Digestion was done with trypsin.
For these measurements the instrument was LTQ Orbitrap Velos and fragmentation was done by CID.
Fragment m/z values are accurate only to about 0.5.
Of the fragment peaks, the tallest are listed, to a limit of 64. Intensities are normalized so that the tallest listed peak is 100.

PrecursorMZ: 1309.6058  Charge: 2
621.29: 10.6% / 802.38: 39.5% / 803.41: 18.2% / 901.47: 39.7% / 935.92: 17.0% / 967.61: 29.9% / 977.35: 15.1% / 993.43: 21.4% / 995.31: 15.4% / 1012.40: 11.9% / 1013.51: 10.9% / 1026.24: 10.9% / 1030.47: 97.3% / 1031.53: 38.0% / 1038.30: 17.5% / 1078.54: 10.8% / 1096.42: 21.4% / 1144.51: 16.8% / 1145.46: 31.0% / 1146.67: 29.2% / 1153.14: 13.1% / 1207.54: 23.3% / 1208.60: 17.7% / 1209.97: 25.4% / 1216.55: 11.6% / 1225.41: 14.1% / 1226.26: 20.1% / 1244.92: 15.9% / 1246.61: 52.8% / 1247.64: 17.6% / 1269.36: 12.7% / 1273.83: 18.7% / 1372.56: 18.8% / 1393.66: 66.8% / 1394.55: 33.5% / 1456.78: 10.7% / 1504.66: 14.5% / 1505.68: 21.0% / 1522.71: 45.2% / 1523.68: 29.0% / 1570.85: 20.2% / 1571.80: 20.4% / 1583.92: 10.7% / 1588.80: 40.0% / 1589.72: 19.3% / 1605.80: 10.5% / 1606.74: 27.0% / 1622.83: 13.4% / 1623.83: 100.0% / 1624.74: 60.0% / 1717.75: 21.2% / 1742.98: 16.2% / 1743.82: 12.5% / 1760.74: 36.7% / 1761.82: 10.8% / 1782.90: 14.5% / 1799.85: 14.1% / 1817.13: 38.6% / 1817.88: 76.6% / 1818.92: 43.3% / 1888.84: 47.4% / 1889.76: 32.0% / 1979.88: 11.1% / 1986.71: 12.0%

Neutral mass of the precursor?
The expression (m/z − 1.00728) × 2 evaluates to 2617.197 Da.

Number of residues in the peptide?
23 residues long.

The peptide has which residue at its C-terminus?
The residue is arginine (R).

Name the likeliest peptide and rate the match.
SLLTEADAGHTEFTDEVYQNESR(+6.02)
How sure: near certain
Not ruled out: none

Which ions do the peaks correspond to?
1623.83  y13
1030.47  y8
1817.88  y15
1393.66  y11
1624.74  y13 iso1
1246.61  y10
1888.84  y16
1522.71  y12
1818.92  y15 iso1
1588.80  b15
901.47  y7
802.38  y6
1031.53  y8 iso1
1760.74  y14
1394.55  y11 iso1
1889.76  y16 iso1
1145.46  y9
1523.68  y12 iso1
1606.74  y13-NH3
1207.54  b12-H2O
1096.42  b11
1717.75  b16
1505.68  y12-NH3
1589.72  b15 iso1
1372.56  b13
803.41  y6 iso1
1208.60  b12-H2O iso1
1247.64  y10 iso1
1504.66  y12-H2O
1799.85  y15-H2O
1153.14  y20++
1979.88  b18
1078.54  b11-H2O
1761.82  y14 iso1
621.29  y5-H2O
1605.80  y13-H2O

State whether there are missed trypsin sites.
No site was missed.

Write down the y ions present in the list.
y6, y7, y8, y9, y10, y11, y12, y13, y14, y15, y16 and y20.